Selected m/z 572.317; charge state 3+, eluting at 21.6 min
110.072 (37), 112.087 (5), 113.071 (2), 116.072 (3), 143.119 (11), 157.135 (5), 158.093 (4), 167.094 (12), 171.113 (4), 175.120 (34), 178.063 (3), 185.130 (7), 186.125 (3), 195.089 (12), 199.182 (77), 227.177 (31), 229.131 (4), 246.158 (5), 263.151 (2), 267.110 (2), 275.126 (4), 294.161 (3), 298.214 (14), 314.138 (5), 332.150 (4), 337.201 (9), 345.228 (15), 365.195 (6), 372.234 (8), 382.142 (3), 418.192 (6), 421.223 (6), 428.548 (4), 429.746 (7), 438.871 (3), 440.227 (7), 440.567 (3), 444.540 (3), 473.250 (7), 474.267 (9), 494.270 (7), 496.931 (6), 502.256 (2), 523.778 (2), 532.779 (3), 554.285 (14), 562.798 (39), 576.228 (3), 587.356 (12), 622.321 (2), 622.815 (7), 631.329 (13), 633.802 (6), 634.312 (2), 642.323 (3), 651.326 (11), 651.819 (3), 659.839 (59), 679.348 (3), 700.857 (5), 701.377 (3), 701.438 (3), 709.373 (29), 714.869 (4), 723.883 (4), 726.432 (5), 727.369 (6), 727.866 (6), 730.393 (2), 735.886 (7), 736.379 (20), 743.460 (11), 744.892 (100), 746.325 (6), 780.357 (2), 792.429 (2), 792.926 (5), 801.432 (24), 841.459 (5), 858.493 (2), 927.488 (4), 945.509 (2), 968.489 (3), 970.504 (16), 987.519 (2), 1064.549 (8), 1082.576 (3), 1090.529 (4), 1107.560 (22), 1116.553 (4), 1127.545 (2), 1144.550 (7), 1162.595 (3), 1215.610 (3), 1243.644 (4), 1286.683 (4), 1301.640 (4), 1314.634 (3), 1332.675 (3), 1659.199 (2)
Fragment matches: 744.89 y13^2, 199.18 a2, 659.84 y11^2, 562.80 y9^2, 110.07 imm H, 175.12 y1, 227.18 b2, 709.37 y12^2, 801.43 y14^2, 1107.56 y9-NH3, 736.38 y13-NH3^2, 970.50 y8-NH3, 345.23 y3, 554.29 y9-NH3^2, 298.21 b3, 631.33 y10^2, 587.36 y5, 167.09 int GH-CO, 195.09 int GH, 143.12 int AV-CO, 651.33 y11-NH3^2, 743.46 y6, 474.27 y4, 372.23 y6^2, 185.13 int IA, 622.82 y10-NH3^2, 735.89 y13-H2O^2, 473.25 y12^3, 494.27 y8^2, 429.75 y7^2, 496.93 y13^3, 365.20 int AVGH, 726.43 y6-NH3, 841.46 y7-NH3, 700.86 y12-NH3^2, 112.09 imm R-NH3, 792.93 y14-NH3^2, 246.16 y2, 157.14 int IA-CO, 158.09 y1-NH3, 275.13 int HH, 332.15 int GHH, 171.11 int AV, 1243.64 y10-H2O, 229.13 y2-NH3, 1301.64 y11-NH3, 382.14 int HED, 267.11 int HE, 622.32 y10-H2O^2, 987.52 y8, 858.49 y7, 792.43 y14-H2O^2
Hits:
- IIAVGHHEDRLEVAR - very strong, 99%
Bonds covered: 14 of 14
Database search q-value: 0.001
Measured neutral mass: 1713.929 Da

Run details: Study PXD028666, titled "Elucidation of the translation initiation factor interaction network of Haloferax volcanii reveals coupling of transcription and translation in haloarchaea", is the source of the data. Source organism: Haloferax volcanii. Nickel-chelating Sepharose affinity eluates dialyzed, trypsin digested, C18 desalted; nanoLC on 50 cm C18 column, Orbitrap Velos Pro, data-dependent CID or HCD MS/MS; Proteome Discoverer SEQUEST search. The digest was prepared with trypsin. Mass spectrometer LTQ Orbitrap Velos, fragmentation HCD.